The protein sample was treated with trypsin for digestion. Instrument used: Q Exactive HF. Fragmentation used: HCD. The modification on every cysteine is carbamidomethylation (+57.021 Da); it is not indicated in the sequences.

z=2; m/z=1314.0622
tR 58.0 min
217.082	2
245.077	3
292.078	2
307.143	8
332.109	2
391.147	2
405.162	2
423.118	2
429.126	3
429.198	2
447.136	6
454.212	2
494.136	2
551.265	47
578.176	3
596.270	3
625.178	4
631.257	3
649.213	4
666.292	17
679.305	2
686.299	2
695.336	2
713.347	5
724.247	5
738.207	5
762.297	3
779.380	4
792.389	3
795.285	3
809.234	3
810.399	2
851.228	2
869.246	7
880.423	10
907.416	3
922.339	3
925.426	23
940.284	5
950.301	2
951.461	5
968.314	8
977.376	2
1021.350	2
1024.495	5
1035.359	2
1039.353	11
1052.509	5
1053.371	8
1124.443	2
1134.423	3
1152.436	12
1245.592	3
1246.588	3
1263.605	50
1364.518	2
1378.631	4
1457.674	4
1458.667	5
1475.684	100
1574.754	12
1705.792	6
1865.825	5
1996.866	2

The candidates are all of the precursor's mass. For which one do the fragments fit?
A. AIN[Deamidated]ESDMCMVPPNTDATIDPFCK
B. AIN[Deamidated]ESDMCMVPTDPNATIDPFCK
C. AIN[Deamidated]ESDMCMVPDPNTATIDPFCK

AIN[Deamidated]ESDMCMVPDPNTATIDPFCK, candidate C.

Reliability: 95%
Annotation:
- y2, 307.14
- y3, 454.21
- y4, 551.27
- y5, 666.29
- y6, 779.38
- y7, 880.42
- y8, 951.46
- y9, 1052.51
- y11, 1263.61
- y12, 1378.63
- y13, 1475.68
- y14, 1574.75
- y15, 1705.79
- y16, 1865.83
- y17, 1996.87
- b4, 429.20
- b6, 631.26
- b7, 762.30
- b9, 1053.37
- b10, 1152.44
- b12, 1364.52
- y11-H2O, 1245.59
- y11-NH3, 1246.59
- y13-H2O, 1457.67
- y13-NH3, 1458.67
- b9-H2O, 1035.36
- b10-H2O, 1134.42
- a10, 1124.44
- internal ES, 217.08
- internal N[Deamidated]E, 245.08
- internal MC, 292.08
- internal N[Deamidated]ES, 332.11
- internal CMV, 391.15
- internal PFC, 405.16
- internal MCM, 423.12
- internal N[Deamidated]ESD, 447.14
- internal SDMC, 494.14
- internal PDPNTA, 596.27